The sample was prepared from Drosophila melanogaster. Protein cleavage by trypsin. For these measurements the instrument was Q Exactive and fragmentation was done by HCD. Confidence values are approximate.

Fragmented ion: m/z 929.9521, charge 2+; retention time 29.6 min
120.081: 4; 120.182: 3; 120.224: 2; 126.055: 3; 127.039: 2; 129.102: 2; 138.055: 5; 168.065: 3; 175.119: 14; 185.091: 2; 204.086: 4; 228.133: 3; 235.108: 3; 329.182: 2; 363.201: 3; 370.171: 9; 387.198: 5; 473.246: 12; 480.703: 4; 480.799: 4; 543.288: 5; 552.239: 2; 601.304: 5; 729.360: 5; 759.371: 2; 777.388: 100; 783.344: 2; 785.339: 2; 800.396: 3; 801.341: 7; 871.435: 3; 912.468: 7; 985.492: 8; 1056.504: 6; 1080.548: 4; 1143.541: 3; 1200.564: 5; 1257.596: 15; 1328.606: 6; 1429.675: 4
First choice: LNTTTAGGSAGGAAGAGAPGSGR
Match confidence: confident
Chemical formula: C73H123N27O30 | Theoretical neutral mass: 1857.8929 Da | Explained intensity: 33% | Backbone bonds with an ion: 15 of 22 | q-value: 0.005 | Protein match: Zinc finger protein swm (swm, Q9VIV2) | Position in protein: 714-736 | Organism: Drosophila melanogaster | Observed mass: 1857.890 Da
Interpreted peaks:
175.12 y1
228.13 b2
329.18 b3
473.25 y5
601.30 y7
729.36 y9
800.40 y10
871.44 y11
985.49 y13
1056.50 y14
1143.54 y15
1200.56 y16
1257.60 y17
1328.61 y18
1429.68 y19